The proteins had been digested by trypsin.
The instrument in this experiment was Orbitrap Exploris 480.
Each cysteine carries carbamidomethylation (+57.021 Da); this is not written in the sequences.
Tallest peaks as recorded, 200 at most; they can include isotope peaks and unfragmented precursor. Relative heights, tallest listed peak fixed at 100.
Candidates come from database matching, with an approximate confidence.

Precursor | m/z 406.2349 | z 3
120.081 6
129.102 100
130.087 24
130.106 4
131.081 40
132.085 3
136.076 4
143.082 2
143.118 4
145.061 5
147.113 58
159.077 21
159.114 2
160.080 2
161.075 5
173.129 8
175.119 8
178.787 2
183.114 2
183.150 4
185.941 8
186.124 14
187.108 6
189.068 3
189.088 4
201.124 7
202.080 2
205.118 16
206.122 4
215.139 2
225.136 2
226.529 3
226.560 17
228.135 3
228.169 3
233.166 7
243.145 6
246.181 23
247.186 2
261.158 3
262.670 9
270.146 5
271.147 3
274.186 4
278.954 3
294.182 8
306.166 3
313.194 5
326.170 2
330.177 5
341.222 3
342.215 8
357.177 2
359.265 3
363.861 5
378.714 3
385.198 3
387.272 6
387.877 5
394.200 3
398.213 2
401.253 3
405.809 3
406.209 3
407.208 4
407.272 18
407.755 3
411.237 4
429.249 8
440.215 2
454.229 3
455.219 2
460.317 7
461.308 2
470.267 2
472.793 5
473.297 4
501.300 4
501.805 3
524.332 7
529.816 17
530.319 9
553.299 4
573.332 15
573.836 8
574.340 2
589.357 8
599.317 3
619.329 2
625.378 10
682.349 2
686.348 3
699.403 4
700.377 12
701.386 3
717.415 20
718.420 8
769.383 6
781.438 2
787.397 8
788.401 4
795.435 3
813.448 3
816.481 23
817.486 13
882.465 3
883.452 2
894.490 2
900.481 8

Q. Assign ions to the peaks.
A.
129.102,y1-H2O
130.087,y1-NH3
130.106,y1-H2O isotope
131.081,a2
132.085,a2 isotope
147.113,y1
159.077,b2
160.080,b2 isotope
202.080,int. SGG
228.169,y2-H2O
243.145,int. GGK
246.181,y2
247.186,y2 isotope
306.166,b7-NH3++
330.177,int. SGGK
342.215,int. GGKV
357.177,int. VQE
359.265,y3
460.317,y4
472.793,y8++
473.297,y8++ isotope
501.300,y9++
501.805,y9++ isotope
529.816,y10++
530.319,y10++ isotope
573.332,y11++
573.836,y11++ isotope
574.340,y11++ 2nd isotope
589.357,y5
699.403,y6-H2O
717.415,y6
718.420,y6 isotope
816.481,y7
817.486,y7 isotope

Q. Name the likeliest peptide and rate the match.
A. ASGGKVQETIVK
Confidence: 99%
Runners-up: none found

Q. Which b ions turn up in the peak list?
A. b2.

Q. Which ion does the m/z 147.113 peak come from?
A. m/z 147.113 is y1: the last residue (K), charge 1+.

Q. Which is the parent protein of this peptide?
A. Glucose-methanol-choline oxidoreductase N-terminal domain-containing protein (FOMPIDRAFT_1030775, S8FNA5, Fomitopsis schrenkii), residues 251 to 262.